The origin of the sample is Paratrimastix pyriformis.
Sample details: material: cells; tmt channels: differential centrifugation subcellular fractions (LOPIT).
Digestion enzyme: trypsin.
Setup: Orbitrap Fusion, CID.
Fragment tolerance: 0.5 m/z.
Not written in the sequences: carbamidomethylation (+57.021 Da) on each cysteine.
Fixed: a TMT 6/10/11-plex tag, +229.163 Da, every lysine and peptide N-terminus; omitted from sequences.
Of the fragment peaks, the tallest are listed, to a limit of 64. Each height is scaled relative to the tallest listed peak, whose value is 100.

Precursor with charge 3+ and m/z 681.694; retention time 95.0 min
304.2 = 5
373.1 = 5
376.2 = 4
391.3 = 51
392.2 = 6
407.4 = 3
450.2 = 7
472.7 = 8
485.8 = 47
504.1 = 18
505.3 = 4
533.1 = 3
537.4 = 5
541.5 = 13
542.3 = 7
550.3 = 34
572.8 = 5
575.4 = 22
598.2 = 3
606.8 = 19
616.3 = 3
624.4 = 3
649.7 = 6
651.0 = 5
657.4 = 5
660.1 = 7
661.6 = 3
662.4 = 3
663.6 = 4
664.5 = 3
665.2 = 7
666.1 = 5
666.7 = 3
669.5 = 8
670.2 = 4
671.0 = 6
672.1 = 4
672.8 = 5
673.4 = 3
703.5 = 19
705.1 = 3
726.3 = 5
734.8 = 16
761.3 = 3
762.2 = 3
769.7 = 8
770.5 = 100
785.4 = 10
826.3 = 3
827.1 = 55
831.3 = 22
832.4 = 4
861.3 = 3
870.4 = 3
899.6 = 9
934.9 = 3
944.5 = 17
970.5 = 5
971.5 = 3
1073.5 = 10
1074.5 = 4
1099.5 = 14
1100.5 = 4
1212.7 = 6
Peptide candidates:
* ALQDQNAELQQALSER 99%
Chemical formula: C82[13C]4H144N25[15N]O31
Calculated mass: 2042.0595 Da
Neutral mass: 2042.060 Da
Residues the ladder does not order: A1-D4, E15-R16
Ions assigned: 304.2 y2, 391.3 y3, 504.1 y4, 575.4 y5, 703.5 y6, 831.3 y7, 944.5 y8, 472.7 y8++, 1073.5 y9, 537.4 y9++, 572.8 y10++, 657.4 b4, 785.4 b5, 899.6 b6, 970.5 b7, 485.8 b7++, 1099.5 b8, 550.3 b8++, 1212.7 b9, 606.8 b9++, 671.0 b10++, 734.8 b11++, 770.5 b12++, 827.1 b13++, 373.1 y3-H2O, 541.5 b8-H2O++, 392.2 y3 13C, 505.3 y4 13C, 832.4 y7 13C, 971.5 b7 13C, 1074.5 y9 13C, 1100.5 b8 13C